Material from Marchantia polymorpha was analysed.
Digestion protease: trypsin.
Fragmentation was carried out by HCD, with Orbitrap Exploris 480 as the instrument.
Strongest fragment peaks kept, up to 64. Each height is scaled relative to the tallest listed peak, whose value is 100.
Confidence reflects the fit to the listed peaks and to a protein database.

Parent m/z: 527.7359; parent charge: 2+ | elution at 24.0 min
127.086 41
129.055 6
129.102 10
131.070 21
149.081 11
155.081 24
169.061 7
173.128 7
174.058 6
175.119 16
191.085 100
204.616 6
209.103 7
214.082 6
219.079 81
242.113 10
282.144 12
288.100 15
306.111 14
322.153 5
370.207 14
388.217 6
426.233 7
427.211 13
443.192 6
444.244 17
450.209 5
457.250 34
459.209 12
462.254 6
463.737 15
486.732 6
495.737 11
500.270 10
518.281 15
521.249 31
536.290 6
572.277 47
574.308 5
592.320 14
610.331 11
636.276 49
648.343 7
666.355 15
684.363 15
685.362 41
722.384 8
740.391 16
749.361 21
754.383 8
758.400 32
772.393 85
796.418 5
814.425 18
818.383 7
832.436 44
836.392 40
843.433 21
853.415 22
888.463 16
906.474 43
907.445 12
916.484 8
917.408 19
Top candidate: M(ox)ASIDAQM(ox)R (confident, 99%)
PTMs: oxidation on M1 and oxidation on M8
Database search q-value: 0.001
Species: Marchantia polymorpha
Measured neutral mass: 1053.457 Da
Assignments:
y1: 175.119
y2: 322.153
y3: 450.209
y4: 521.249
y5: 636.276
y6: 749.361
y7: 836.392
b2: 219.079
b3: 306.111
y4-CH4SO: 457.250
y5-CH4SO: 572.277
y6-CH4SO: 685.362
y7-CH4SO: 772.393
y7-H2O: 818.383
y8-CH4SO: 843.433
b2-CH4SO: 155.081
b3-CH4SO: 242.113
b3-H2O: 288.100
a2: 191.085
precursor-CH4SO++: 495.737